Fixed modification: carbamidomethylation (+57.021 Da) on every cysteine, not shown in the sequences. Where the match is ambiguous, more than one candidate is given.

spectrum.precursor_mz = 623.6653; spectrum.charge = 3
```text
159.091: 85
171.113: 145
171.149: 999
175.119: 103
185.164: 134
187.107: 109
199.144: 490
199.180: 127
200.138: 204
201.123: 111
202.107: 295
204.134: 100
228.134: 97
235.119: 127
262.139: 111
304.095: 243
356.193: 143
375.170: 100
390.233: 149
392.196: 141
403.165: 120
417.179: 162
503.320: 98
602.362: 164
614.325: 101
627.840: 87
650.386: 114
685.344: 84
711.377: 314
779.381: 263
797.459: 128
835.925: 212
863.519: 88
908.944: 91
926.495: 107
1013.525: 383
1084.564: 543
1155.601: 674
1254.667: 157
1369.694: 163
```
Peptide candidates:
1. VVIGMDVAASEFFLKDK | 0.99
Mods: none
Calculated monoisotopic mass: 1867.9754 Da
Order not shown by the fragments: G4-M5, D16-K17
Interpreted peaks:
```text
159.091: 85 = unassigned
171.113: 145 = int(IG)
171.149: 999 = a2
175.119: 103 = unassigned
185.164: 134 = unassigned
187.107: 109 = y3-NH3++
199.144: 490 = b2
199.180: 127 = unassigned
200.138: 204 = unassigned
201.123: 111 = unassigned
202.107: 295 = unassigned
204.134: 100 = unassigned
228.134: 97 = unassigned
235.119: 127 = unassigned
262.139: 111 = y2
304.095: 243 = int(GMD)
356.193: 143 = unassigned
375.170: 100 = unassigned
390.233: 149 = y3
392.196: 141 = unassigned
403.165: 120 = int(GMDV)
417.179: 162 = int(IGMD)
503.320: 98 = y4
602.362: 164 = unassigned
614.325: 101 = unassigned
627.840: 87 = y11++
650.386: 114 = y5
685.344: 84 = unassigned
711.377: 314 = unassigned
779.381: 263 = y14++
797.459: 128 = y6
835.925: 212 = y15++
863.519: 88 = unassigned
908.944: 91 = unassigned
926.495: 107 = y7
1013.525: 383 = y8
1084.564: 543 = y9
1155.601: 674 = y10
1254.667: 157 = y11
1369.694: 163 = y12
```

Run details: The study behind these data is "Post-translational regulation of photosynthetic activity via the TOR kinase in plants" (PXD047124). Origin (species): Nicotiana benthamiana. Recorded for this sample: material: leaf; treatment: vehicle (DMSO). Proteolytic enzyme: trypsin. Data were collected with HCD fragmentation on Q Exactive.